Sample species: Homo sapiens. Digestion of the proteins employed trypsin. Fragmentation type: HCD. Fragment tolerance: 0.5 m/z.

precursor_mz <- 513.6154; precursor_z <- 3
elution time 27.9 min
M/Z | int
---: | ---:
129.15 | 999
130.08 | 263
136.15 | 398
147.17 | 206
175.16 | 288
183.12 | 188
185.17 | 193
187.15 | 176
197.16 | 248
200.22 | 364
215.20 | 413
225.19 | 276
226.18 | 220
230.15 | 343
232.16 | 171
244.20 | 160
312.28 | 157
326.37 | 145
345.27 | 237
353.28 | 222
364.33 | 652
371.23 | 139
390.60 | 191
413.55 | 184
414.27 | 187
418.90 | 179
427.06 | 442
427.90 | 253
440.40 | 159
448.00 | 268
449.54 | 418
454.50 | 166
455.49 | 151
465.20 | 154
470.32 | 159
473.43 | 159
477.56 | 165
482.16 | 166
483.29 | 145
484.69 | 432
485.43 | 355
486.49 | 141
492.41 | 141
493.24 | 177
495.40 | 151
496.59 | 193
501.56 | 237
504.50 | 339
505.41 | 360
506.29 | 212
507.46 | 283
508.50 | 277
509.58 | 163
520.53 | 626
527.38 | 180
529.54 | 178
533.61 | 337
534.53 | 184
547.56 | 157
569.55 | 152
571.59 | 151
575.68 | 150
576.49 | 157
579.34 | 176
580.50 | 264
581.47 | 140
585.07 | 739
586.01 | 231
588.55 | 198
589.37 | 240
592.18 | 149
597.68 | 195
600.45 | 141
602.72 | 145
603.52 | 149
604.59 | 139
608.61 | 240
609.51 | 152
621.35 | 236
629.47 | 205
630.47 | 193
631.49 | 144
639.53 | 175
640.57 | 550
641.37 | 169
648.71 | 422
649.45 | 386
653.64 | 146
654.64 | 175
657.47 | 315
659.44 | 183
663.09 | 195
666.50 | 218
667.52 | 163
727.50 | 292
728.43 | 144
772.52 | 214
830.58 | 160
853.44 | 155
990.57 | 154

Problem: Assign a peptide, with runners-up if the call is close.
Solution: ELQEAAAVPTTPRR
Certainty: confident

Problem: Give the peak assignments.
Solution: 175.16 = y1, 215.20 = a2, 364.33 = y6 2+, 371.23 = b3, 449.54 = y8 2+, 484.69 = y9 2+, 520.53 = y10 2+, 585.07 = y11 2+, 648.71 = y12 2+, 727.50 = y6, 728.43 = y6 M+1

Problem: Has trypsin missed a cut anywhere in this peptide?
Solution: Yes; the enzyme missed 1, after R13.

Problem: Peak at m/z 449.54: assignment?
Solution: m/z 449.54, ion y8 2+, the last 8 residues (AVPTTPRR), charge 2+.